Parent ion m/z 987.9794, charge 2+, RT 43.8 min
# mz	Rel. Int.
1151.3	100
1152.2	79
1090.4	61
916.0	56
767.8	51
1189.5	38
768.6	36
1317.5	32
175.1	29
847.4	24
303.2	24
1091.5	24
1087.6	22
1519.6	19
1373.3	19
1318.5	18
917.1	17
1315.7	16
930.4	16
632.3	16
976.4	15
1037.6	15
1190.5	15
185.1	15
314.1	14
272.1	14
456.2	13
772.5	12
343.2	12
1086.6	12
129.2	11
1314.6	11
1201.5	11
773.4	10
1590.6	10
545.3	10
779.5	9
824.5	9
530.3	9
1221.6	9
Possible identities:
* IAEAAW(ox)QVNESTENIGAR [90%]
Precursor error: -0.0 ppm
Observed mass: 1973.944 Da
Residues whose order the peaks leave open: I1-A2, S11-E13, N14-I15, G16-A17
Annotation:
  1090.4 y10
  1189.5 y11
  1317.5 y12
  175.1 y1
  847.4 y8
  303.2 y3
  1091.5 y10 13C
  1519.6 y13
  1318.5 y12 13C
  976.4 y9
  1190.5 y11 13C
  185.1 b2
  314.1 b3
  456.2 b5
  1590.6 y14
  530.3 y5

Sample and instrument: Enzyme used for proteolysis: trypsin. The instrument in this experiment was Orbitrap Fusion; ions were fragmented by HCD. The fragment scans are low resolution (about ±0.5 m/z).